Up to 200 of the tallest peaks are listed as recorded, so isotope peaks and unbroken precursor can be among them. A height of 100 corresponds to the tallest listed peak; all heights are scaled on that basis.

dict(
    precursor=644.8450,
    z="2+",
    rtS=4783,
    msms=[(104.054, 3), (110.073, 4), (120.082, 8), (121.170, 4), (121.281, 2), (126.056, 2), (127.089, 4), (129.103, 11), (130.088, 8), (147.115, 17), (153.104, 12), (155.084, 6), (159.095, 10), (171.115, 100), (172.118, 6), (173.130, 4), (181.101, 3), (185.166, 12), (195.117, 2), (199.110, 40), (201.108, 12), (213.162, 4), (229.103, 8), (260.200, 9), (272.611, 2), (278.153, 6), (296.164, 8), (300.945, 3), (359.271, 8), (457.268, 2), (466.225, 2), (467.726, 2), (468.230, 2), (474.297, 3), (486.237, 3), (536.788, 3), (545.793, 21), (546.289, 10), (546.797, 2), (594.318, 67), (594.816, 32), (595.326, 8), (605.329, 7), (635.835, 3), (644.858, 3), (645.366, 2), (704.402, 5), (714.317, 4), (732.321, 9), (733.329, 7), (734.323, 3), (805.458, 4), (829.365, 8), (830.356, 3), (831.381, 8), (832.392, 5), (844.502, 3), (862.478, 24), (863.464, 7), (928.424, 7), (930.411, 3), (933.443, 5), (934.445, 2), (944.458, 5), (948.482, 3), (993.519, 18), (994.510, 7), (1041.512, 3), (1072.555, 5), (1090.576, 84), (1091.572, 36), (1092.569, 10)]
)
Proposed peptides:
1. TPPMGTVMDVLK, firm, 99%
PTMs: none | Molecular formula: C56H97N13O17S2 | Theoretical neutral mass: 1287.6567 Da | Intensity explained: 75% | Bond coverage: 10 of 11 | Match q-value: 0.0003 | Protein's organism: Homo sapiens | Order not shown by the fragments: V7-M8
Fragment annotation: 104.05 [Imm-M], 129.10 [y1-H2O], 130.09 [y1-NH3], 147.12 [y1], 171.12 [a2], 172.12 [a2 iso1], 181.10 [b2-H2O], 185.17 [int. VL-CO], 195.12 [int. PP], 199.11 [b2], 201.11 [int. PM-CO], 213.16 [int. VL], 229.10 [int. PM], 260.20 [y2], 278.15 [b3-H2O], 296.16 [b3], 359.27 [y3], 457.27 [y4-NH3], 474.30 [y4], 536.79 [y10-H2O(2+)], 545.79 [y10(2+)], 594.32 [y11(2+)], 594.82 [y11(2+) iso1], 635.84 [p-H2O(2+)], 704.40 [y6], 805.46 [y7], 862.48 [y8], 930.41 [b9], 993.52 [y9], 1072.56 [y10-H2O], 1090.58 [y10], 1091.57 [y10 iso1], 1092.57 [y10 iso2]

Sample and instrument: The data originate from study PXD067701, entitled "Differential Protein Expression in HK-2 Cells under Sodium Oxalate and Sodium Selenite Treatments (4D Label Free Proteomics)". Material from Homo sapiens was analysed. Human proximal tubular HK-2 cells were exposed to sodium oxalate (with sodium selenite also studied) to investigate oxalate-induced injury and ferroptosis by label-free proteomics. These runs hold untreated HK-2 cells and sodium oxalate-treated cells, three replicates each. The sample: strain: HK-2; material: cells; treatment: sodium oxalate. Digestion was done with trypsin. Acquisition details: instrument Q Exactive, fragmentation HCD.